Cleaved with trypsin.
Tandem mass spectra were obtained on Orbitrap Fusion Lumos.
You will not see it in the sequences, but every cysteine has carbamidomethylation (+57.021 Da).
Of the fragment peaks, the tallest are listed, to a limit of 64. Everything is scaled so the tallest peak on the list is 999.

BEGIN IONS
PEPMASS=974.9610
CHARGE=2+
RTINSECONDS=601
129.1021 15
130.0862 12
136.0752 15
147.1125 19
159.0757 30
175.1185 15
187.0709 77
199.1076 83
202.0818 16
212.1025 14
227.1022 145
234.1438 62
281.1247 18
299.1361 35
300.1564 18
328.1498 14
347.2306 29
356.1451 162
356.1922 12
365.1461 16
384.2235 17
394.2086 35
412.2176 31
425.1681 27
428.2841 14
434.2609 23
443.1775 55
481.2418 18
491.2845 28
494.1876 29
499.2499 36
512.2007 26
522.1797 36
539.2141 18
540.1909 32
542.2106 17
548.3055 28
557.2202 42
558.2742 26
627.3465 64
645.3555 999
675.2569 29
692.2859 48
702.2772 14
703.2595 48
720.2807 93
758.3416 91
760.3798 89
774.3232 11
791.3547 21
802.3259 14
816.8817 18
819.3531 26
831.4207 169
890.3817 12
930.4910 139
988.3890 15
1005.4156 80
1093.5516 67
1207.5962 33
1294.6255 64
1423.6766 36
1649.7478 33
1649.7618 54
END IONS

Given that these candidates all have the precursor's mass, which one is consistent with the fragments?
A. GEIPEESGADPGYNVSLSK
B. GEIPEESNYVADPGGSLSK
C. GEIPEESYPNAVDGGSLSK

B, i.e. GEIPEESNYVADPGGSLSK. Matched b and y ions: 10 for A, 17 for B and 12 for C.

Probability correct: 99%
Interpreted peaks: 129.1021 = y1-H2O, 130.0862 = y1-NH3, 136.0752 = Imm-Y, 147.1125 = y1, 159.0757 = a2, 187.0709 = b2, 199.1076 = internal PE-CO, 202.0818 = internal SN, 212.1025 = internal PGG, 227.1022 = internal PE, 234.1438 = y2, 299.1361 = internal PGGS, 300.1564 = b3, 347.2306 = y3, 356.1451 = internal PEE, 365.1461 = internal SNY, 412.2176 = internal PGGSL, 434.2609 = y4, 443.1775 = internal PEES, 491.2845 = y5, 494.1876 = internal ESNY, 499.2499 = internal PGGSLS, 548.3055 = y6, 557.2202 = internal PEESN, 627.3465 = y7-H2O, 645.3555 = y7, 720.2807 = internal PEESNY, 760.3798 = y8, 816.8817 = y16-NH3++, 831.4207 = y9, 930.4910 = y10, 1093.5516 = y11, 1207.5962 = y12, 1294.6255 = y13, 1423.6766 = y14, 1649.7618 = y16